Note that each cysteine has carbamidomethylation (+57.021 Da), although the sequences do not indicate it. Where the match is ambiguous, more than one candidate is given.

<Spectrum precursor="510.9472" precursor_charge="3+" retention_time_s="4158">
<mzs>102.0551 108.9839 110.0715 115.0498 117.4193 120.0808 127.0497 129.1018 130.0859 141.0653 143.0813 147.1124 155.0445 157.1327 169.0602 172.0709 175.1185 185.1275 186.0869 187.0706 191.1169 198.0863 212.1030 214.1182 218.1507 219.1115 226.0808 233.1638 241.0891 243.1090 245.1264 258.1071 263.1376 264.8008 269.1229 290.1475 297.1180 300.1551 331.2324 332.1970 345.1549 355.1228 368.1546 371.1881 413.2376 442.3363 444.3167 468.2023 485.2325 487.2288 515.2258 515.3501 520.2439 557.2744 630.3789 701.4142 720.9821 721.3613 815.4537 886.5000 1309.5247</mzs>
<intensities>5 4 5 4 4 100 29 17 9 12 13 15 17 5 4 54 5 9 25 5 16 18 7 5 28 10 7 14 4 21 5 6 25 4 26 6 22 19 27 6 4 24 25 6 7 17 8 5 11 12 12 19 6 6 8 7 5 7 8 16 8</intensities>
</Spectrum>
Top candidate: GNAAAFIANADALLAK
Reliability: confident, 99%
Next best: n/a
Modified residues: none | Molecular formula: C68H111N19O21 | Calculated monoisotopic mass: 1529.8202 Da | Precursor mass error: -0.3 ppm | Share of listed intensity explained: 67% | Backbone bonds with an ion: 11 of 15 | Source protein: ABC transporter substrate-binding protein (HMPREF9195_00398, A0AA87TH68) | Protein positions: 194-209 | Measured neutral mass: 1529.820 Da | Residues the ladder does not order: G1-N2, A4-I7
Identified fragments: 120.0808: Imm-F; 129.1018: y1-18; 130.0859: y1-17; 143.0813: int. AA; 147.1124: y1; 155.0445: b2-17; 157.1327: int. IA-28; 172.0709: b2; 185.1275: int. IA; 186.0869: int. NA; 187.0706: int. AD; 191.1169: int. AF-28; 214.1182: int. AAA; 218.1507: y2; 219.1115: int. AF; 226.0808: b3-17; 243.1090: b3; 258.1071: int. ADA; 290.1475: int. AAF; 297.1180: b4-17; 300.1551: int. DAL; 331.2324: y3; 332.1970: int. AFI; 368.1546: b5-17; 371.1881: int. ADAL; 413.2376: int. DALL; 444.3167: y4; 515.2258: b6-17; 515.3501: y5; 630.3789: y6; 701.4142: y7; 815.4537: y8; 886.5000: y9

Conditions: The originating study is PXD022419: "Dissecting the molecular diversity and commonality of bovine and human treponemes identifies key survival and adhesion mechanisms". Recorded for this sample: material: cell pellet. Protein cleavage by trypsin. These spectra were measured on Q Exactive.